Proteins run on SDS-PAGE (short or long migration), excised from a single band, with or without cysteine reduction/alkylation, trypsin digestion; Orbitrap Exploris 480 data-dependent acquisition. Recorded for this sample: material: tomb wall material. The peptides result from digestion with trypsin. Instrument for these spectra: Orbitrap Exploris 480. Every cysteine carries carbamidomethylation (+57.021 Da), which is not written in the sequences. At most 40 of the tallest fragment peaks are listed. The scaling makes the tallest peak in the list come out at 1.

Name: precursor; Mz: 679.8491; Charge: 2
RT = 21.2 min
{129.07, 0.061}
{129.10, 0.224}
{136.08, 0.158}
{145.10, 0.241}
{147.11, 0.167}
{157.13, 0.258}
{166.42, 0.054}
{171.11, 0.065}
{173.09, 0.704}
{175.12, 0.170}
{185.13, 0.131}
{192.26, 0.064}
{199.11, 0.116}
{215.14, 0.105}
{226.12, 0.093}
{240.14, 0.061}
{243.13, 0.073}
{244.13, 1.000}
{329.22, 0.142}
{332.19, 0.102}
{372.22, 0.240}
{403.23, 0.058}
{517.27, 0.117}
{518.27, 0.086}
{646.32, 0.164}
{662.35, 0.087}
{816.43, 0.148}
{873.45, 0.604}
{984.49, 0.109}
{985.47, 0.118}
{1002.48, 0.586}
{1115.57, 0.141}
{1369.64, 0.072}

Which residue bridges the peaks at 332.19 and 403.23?
The observed gap, 71.04, agrees with the residue mass of alanine (A), 71.04.

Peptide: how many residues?
The peptide has 14 residues.

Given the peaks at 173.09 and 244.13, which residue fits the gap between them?
Gap: 71.04 | Match: alanine (A) | Residue mass: 71.04

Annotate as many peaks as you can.
147.11 y(1)
332.19 y(3)
403.23 y(4)
517.27 y(5)
646.32 y(6)
816.43 y(8)
873.45 y(9)
1002.48 y(10)
1115.57 y(11)
173.09 b(2)
244.13 b(3)
129.10 y(1)-H2O
984.49 y(10)-H2O
985.47 y(10)-NH3
226.12 b(3)-H2O
145.10 a(2)
157.13 int(AI-CO)
171.11 int(GI)
185.13 int(AI)
215.14 int(IE-CO)
243.13 int(IE)

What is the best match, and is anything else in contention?
- TAAIEGGIENANAK (prob. 0.99)

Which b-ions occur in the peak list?
b2 and b3.